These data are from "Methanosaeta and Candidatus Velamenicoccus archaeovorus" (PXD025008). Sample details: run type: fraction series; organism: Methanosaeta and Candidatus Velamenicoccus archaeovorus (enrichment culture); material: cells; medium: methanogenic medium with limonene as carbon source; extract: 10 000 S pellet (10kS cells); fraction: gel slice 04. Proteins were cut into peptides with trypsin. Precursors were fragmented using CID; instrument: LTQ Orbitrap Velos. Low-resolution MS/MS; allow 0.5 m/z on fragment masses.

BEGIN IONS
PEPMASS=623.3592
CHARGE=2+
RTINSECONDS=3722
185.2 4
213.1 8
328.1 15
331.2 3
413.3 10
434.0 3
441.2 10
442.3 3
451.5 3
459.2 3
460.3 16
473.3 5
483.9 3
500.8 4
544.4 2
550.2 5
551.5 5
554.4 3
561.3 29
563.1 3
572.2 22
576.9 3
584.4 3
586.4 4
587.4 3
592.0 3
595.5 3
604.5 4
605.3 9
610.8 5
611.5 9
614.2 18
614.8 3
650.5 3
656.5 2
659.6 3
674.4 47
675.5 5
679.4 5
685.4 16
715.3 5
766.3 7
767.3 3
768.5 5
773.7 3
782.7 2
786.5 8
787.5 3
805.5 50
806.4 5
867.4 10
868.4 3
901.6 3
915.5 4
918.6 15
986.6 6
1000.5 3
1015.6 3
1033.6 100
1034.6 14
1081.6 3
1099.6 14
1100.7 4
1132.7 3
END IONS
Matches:
  IVDLMLTEALK, 99%
Share of listed intensity explained: 75% | Cleavages seen: 10 of 10 | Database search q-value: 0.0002 | Order not fixed by the main ion series: none
Peak identities:
| m/z | ion |
|---|---|
| 1033.6 | y9 |
| 805.5 | y7 |
| 674.4 | y6 |
| 561.3 | y5 |
| 572.2 | b5 |
| 614.2 | precursor-H2O++ |
| 460.3 | y4 |
| 685.4 | b6 |
| 328.1 | b3 |
| 918.6 | y8 |
| 1034.6 | y9 iso1 |
| 1099.6 | b10 |
| 441.2 | b4 |
| 413.3 | a4 |
| 786.5 | b7 |
| 986.6 | b9 |
| 806.4 | y7 iso1 |
| 768.5 | b7-H2O |
| 675.5 | y6 iso1 |
| 185.2 | a2 |
| 915.5 | b8 |
| 1100.7 | b10 iso1 |
| 331.2 | y3 |
| 1132.7 | y10 |
| 901.6 | y8-NH3 |
| 554.4 | b5-H2O |
| 1015.6 | y9-H2O |
| 1081.6 | b10-H2O |
| 656.5 | y6-H2O |